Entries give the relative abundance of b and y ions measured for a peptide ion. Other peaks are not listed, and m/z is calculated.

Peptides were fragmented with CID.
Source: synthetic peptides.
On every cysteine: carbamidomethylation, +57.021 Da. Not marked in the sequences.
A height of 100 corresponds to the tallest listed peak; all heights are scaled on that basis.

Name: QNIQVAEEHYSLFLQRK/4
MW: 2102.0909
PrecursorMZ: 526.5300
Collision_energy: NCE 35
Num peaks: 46
152.1106 1 y2++
182.1237 1 y4+++
216.1399 1 y3++
231.1465 1 y5+++
243.1088 2 b2
272.6819 3 y4++
297.8519 1 y7+++
303.2139 2 y2
346.2161 4 y5++
352.2063 1 y8+++
356.1928 3 b3
397.8926 9 y9+++
402.7581 1 y6++
431.2725 9 y3
440.9068 11 y10+++
446.2742 3 y7++
483.9210 14 y11+++
484.2514 14 b4
507.6001 100 y12+++
527.8058 1 y8++
540.6229 2 y13+++
544.3566 10 y4
583.3090 19 y14+++
583.3198 19 b5
596.3353 8 y9++
621.0037 25 y15+++
650.3018 1 b11++
653.0024 8 b16+++
654.3569 2 b6
659.0181 4 y16+++
660.8566 14 y10++
691.4250 4 y5
706.8439 1 b12++
725.3779 34 y11++
760.8964 29 y12++
780.3781 1 b13++
783.3995 1 b7
804.5090 1 y6
810.4307 13 y13++
874.4600 2 y14++
891.5411 1 y7
900.9494 1 b15++
912.4421 1 b8
1054.6044 1 y8
1191.6633 1 y9
1212.5643 1 b10

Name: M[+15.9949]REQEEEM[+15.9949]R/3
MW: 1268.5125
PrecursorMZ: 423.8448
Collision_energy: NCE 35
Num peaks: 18
175.1190 2 y1
226.1021 1 y3++
281.1261 9 b4++
290.6234 2 y4++
304.1438 2 b2
322.1544 5 y2
345.6474 100 b5++
355.1447 1 y5++
410.1687 17 b6++
419.1740 2 y6++
433.1864 3 b3
451.1969 19 y3
474.6900 1 b7++
561.2449 5 b4
580.2396 18 y4
690.2875 4 b5
709.2821 5 y5
819.3301 1 b6

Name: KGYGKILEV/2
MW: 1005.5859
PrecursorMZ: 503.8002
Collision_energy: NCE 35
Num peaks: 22
186.1237 4 b2
203.6079 1 b4++
247.1288 12 y2
267.6554 1 b5++
301.1996 1 y5++
324.1974 1 b6++
329.7103 1 y6++
349.1870 8 b3
360.2129 7 y3
380.7394 8 b7++
406.2085 6 b4
411.2420 1 y7++
445.2607 78 b8++
473.2970 6 y4
534.3035 17 b5
601.3920 2 y5
647.3875 20 b6
658.4134 12 y6
760.4716 56 b7
821.4767 14 y7
878.4982 100 y8
889.5142 10 b8

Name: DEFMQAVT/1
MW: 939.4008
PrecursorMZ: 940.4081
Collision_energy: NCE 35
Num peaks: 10
290.1711 1 y3
392.1452 1 b3
418.2296 1 y4
523.1857 1 b4
549.2701 2 y5
651.2443 5 b5
696.3385 2 y6
722.2814 19 b6
821.3498 100 b7
825.3811 4 y7

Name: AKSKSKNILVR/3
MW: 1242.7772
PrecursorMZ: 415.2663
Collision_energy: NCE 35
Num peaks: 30
144.0893 1 b3++
175.1190 7 y1
194.1394 1 y3++
200.1394 12 b2
208.1368 1 b4++
250.6814 1 y4++
274.1874 7 y2
287.1714 2 b3
307.7029 1 y5++
315.7003 8 b6++
371.7503 2 y6++
372.7218 7 b7++
387.2714 36 y3
415.2664 1 b4
429.2638 6 b8++
479.3138 7 y8++
485.8058 5 b9++
500.3555 15 y4
502.2984 2 b5
522.8298 100 y9++
535.3400 4 b10++
586.8773 5 y10++
614.3984 12 y5
630.3933 5 b6
742.4934 2 y6
744.4363 1 b7
829.5254 5 y7
857.5203 1 b8
957.6204 1 y8
970.6044 1 b9

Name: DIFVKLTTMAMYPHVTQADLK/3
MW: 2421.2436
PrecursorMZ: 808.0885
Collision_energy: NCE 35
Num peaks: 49
229.1183 1 b2
260.1969 25 y2
375.2238 4 y3
376.1867 23 b3
409.2445 1 b7++
446.2609 4 y4
456.2509 16 y8++
475.2551 12 b4
504.7773 30 y9++
525.2886 2 b9++
560.8072 5 b10++
574.3195 3 y5
586.3090 16 y10++
603.3501 4 b5
626.3275 3 b11++
651.8292 4 y11++
675.3672 25 y6
687.3477 7 y12++
716.4341 15 b6
752.8680 7 y13++
756.3855 2 b13++
774.4356 20 y7
803.3918 1 y14++
817.4818 5 b7
824.9149 9 b14++
853.9156 28 y15++
874.4492 12 b15++
910.4577 48 y16++
911.4945 31 y8
918.5295 5 b8
924.9730 2 b16++
974.5052 59 y17++
989.0023 5 b17++
1008.5472 100 y9
1024.0394 11 y18++
1049.5699 7 b9
1097.5736 14 y19++
1120.6071 19 b10
1138.5763 8 b20++
1171.6106 15 y10
1251.6476 21 b11
1302.6511 6 y11
1373.6882 4 y12
1414.7109 16 b12
1504.7286 1 y13
1511.7637 1 b13
1605.7764 1 y14
1706.8241 1 y15
1747.8910 1 b15

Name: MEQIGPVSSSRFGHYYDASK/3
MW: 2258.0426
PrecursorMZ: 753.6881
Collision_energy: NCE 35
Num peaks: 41
234.1448 1 y2
261.0904 3 b2
292.1397 1 y5++
305.1819 2 y3
389.1489 13 b3
420.2089 1 y4
442.2009 1 y7++
470.7116 1 y8++
502.2330 5 b4
544.2458 1 y9++
559.2545 4 b5
583.2722 1 y5
586.7900 1 b11++
622.2964 1 y10++
656.3073 1 b6
660.3243 1 b12++
665.8124 1 y11++
688.8350 1 b13++
709.3284 2 y12++
746.3356 1 y6
802.3786 1 y14++
838.8961 1 b15++
842.4077 3 b8
850.9050 38 y15++
879.4157 100 y16++
883.3945 1 y7
920.4278 1 b16++
929.4397 1 b9
935.9578 40 y17++
940.4159 1 y8
1013.4598 1 b18++
1016.4717 1 b10
1056.9758 2 b19++
1087.4844 1 y9
1172.5729 1 b11
1243.5854 1 y10
1330.6174 1 y11
1376.6627 1 b13
1417.6495 1 y12
1504.6815 1 y13
1757.8242 1 y16

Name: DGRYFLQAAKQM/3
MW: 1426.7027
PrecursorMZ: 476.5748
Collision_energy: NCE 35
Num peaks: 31
136.0755 1 imm. Y
150.0583 4 y1
165.0820 1 b3++
173.0557 1 b2
239.1281 1 y4++
246.6137 1 b4++
274.6467 6 y5++
278.1169 9 y2
320.1479 2 b5++
329.1568 2 b3
338.6760 19 y6++
376.6899 41 b6++
395.2180 5 y7++
406.2119 10 y3
440.7192 100 b7++
476.2378 1 b8++
477.2490 1 y4
492.2201 1 b4
511.7563 9 b9++
548.2861 72 y5
550.2839 5 y9++
575.8038 10 b10++
628.3344 2 y10++
639.8331 40 b11++
676.3447 19 y6
752.3726 23 b6
789.4287 1 y7
880.4312 4 b7
951.4683 1 b8
1022.5054 3 b9
1150.6003 2 b10

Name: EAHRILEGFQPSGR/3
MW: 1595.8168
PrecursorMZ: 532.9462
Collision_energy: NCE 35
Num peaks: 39
160.0899 1 y3++
175.1190 1 y1
201.0870 1 b2
208.6162 6 y4++
232.1404 1 y2
247.6271 1 b4++
272.6455 1 y5++
304.1692 1 b5++
319.1725 3 y3
338.1459 6 b3
346.1797 3 y6++
360.7112 5 b6++
374.6905 2 y7++
416.2252 100 y4
425.2325 8 b7++
439.2118 3 y8++
453.7432 3 b8++
494.2470 1 b4
495.7538 3 y9++
527.2775 82 b9++
544.2838 17 y5
552.2958 1 y10++
591.3067 27 b10++
607.3311 1 b5
630.3464 7 y11++
639.8331 1 b11++
691.3522 4 y6
698.8759 8 y12++
711.8599 1 b13++
720.4152 3 b6
734.3944 1 y13++
748.3737 14 y7
849.4577 2 b7
877.4163 10 y8
906.4792 3 b8
990.5003 1 y9
1053.5476 2 b9
1103.5844 1 y10
1181.6062 1 b10